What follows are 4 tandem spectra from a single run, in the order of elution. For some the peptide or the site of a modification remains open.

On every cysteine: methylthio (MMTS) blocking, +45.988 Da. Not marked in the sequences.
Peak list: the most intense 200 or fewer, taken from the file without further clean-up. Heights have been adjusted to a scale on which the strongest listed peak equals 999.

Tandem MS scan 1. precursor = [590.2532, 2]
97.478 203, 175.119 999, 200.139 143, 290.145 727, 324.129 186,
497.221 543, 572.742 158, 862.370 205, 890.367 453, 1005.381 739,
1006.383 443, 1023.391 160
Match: GEHINSTEDR with a sodium ion in place of a proton (+21.982 Da); the site is not settled
Reliability: tentative, 40%
Explained peaks:
ion	m/z
y(1)	175.119
y(2)	290.145
b(3)	324.129
y(8)^2	497.221
a(8)	862.370
b(8)	890.367
b(9)	1005.381
b(9)+i	1006.383

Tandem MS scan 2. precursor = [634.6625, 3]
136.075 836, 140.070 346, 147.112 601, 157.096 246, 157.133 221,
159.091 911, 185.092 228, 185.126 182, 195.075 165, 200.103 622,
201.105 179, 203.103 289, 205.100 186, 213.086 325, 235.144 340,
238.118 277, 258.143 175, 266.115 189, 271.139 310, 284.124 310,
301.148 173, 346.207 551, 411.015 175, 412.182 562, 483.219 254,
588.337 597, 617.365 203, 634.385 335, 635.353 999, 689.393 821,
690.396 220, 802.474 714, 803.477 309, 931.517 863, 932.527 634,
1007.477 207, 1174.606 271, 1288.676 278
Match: ETAQAINGWELTK(gg)AQK
Reliability: fairly confident, 90%
Mass error: +0.7 ppm | Matched intensity: 63%
Explained peaks:
ion	m/z
y(1)	147.112
AI-CO internal	157.133
imm W	159.091
AI internal	185.126
AQ internal	200.103
AQ internal+i	201.105
a(2)	203.103
b(2)-H2O	213.086
y(2)-NH3	258.143
AQA internal	271.139
b(3)-H2O	284.124
TAQ internal	301.148
y(3)	346.207
b(4)-H2O	412.182
b(5)-H2O	483.219
y(5)	689.393
y(5)+i	690.396
y(6)	802.474
y(6)+i	803.477
y(7)	931.517
y(7)+i	932.527
y(9)	1174.606

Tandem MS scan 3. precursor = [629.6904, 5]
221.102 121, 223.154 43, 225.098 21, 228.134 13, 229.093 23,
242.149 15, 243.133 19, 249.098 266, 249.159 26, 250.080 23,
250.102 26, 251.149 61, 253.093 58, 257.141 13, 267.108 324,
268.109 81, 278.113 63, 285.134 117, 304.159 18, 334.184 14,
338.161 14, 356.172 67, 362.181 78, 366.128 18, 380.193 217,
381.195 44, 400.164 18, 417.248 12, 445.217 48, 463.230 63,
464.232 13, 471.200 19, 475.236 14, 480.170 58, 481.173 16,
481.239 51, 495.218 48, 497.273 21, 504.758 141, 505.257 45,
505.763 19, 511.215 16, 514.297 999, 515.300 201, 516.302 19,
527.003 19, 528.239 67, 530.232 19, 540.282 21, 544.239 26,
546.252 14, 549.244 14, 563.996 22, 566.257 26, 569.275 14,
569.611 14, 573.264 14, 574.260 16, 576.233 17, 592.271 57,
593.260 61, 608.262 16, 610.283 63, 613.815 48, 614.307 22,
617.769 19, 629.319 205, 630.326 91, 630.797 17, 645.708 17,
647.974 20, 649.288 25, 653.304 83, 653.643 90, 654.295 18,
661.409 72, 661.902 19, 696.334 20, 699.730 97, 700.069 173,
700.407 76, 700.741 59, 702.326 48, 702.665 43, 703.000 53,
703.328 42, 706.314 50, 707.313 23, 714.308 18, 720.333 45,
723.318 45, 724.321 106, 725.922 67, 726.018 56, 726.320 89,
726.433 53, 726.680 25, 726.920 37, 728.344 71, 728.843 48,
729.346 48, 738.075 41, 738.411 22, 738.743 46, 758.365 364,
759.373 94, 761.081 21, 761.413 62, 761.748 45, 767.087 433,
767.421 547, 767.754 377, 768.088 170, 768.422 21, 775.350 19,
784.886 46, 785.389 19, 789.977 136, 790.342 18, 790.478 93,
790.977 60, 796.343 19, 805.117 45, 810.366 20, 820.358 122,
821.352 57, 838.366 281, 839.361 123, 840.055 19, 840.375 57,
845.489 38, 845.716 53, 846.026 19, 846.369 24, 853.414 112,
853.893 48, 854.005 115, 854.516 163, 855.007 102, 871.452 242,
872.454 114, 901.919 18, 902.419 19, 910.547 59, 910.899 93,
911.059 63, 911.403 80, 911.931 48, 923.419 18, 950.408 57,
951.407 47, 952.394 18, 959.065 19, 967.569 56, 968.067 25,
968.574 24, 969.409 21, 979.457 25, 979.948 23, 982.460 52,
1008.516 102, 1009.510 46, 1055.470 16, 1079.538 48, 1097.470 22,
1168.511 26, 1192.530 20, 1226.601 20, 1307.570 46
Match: EHLTEGGNMAFHN(deam)HLNDFAHIEDPLER
Reliability: fairly confident, 95%
Mass error: +0.0 ppm | Matched intensity: 50% | Protein match: Inorganic phosphate transporter PHO84 (PHO84, P25297)
Explained peaks:
ion	m/z
HL-CO internal	223.154
HN(deam)-CO internal	225.098
LN internal	228.134
GGN internal	229.093
IE internal	243.133
b(2)-H2O	249.098
b(2)-H2O+i	250.102
HL internal	251.149
HN(deam) internal	253.093
FH-CO internal	257.141
b(2)	267.108
b(2)+i	268.109
FH internal	285.134
y(2)	304.159
AFH internal	356.172
b(3)-H2O	362.181
b(3)	380.193
b(3)+i	381.195
y(3)	417.248
b(4)-H2O	463.230
b(4)-H2O+i	464.232
AFHN(deam) internal	471.200
b(4)	481.239
HIED internal	495.218
y(4)-NH3	497.273
y(8)^2	504.758
y(8)^2+i	505.257
y(8)^2+2i	505.763
y(4)	514.297
y(4)+i	515.300
y(4)+2i	516.302
y(9)^2	540.282
y(14)^3	569.275
y(14)^3+i	569.611
b(5)-H2O	592.271
b(5)	610.283
y(10)^2	613.815
b(6)-H2O	649.288
y(16)^3	653.304
y(16)^3+i	653.643
a(7)	696.334
y(17)^3	702.326
y(17)^3+i	702.665
y(17)^3+2i	703.000
b(7)-H2O	706.314
b(7)-H2O+i	707.313
b(7)	724.321
y(18)^3	726.018
y(12)^2	728.344
y(12)^2+i	728.843
y(12)^2+2i	729.346
y(6)	758.365
y(6)+i	759.373
y(13)^2	784.886
y(13)^2+i	785.389
b(21)^3	796.343
a(8)	810.366
b(8)-H2O	820.358
b(8)	838.366
y(22)^3	845.716
y(14)^2	853.414
y(7)	871.452
y(7)+i	872.454
y(15)-H2O^2	901.919
y(15)-H2O^2+i	902.419
b(9)-NH3	952.394
b(9)	969.409
y(16)^2	979.457
y(8)	1008.516
y(9)	1079.538
y(10)	1226.601
b(23)-NH3^2	1307.570

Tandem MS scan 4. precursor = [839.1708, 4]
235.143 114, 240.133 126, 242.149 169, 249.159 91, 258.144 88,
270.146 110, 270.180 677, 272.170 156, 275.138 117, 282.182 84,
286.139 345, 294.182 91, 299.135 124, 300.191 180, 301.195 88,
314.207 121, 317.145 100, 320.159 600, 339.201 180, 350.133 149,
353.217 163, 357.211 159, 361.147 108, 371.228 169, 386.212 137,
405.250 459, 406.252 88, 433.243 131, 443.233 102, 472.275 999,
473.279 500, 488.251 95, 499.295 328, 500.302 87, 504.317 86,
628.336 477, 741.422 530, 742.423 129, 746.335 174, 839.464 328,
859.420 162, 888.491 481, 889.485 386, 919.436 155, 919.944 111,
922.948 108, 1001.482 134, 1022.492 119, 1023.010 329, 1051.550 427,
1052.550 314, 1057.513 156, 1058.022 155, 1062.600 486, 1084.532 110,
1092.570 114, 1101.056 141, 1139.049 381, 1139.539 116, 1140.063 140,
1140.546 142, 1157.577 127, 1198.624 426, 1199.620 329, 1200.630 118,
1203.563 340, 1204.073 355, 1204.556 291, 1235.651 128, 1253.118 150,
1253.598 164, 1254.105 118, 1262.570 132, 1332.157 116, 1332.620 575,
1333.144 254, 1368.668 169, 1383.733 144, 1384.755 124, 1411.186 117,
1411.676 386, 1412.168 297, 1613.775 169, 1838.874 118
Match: LVGYVSAGTVEYLYSHDDGKFYFLELNPR picked at isotope +1
Reliability: confident, 99%
Matched intensity: 49% | Protein match: Acetyl-CoA carboxylase (ACC1, Q00955)
Explained peaks:
ion	m/z
VSA-H2O internal	240.133
VSA internal	258.144
b(3)	270.180
y(2)	272.170
SAGT internal	317.145
VGY internal	320.159
y(3)	386.212
a(4)	405.250
a(4)+i	406.252
b(4)	433.243
y(4)	499.295
y(4)+i	500.302
y(5)	628.336
y(6)	741.422
y(6)+i	742.423
y(7)	888.491
y(15)^2	919.436
y(15)^2+i	919.944
y(8)	1051.550
y(8)+i	1052.550
y(17)^2	1057.513
y(17)^2+i	1058.022
y(18)^2	1139.049
y(9)	1198.624
y(9)+i	1199.620
y(9)+2i	1200.630
y(19)^2	1203.563
y(19)^2+i	1204.073
y(20)^2	1253.118
y(11)	1383.733
y(24)^2	1411.186
y(24)^2+i	1411.676
y(24)^2+2i	1412.168
y(13)	1613.775

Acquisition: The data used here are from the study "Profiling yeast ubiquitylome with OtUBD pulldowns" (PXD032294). The sample was prepared from Saccharomyces cerevisiae. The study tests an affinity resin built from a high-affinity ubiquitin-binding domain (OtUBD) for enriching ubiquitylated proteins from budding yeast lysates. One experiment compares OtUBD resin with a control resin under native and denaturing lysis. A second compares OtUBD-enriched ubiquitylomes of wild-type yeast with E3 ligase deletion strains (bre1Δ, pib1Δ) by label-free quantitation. Sample conditions: material: whole cell lysate, affinity pulldown eluate; medium: YPD; time: mid-exponential phase. Protein digestion was performed with trypsin. MS/MS acquired on Q Exactive.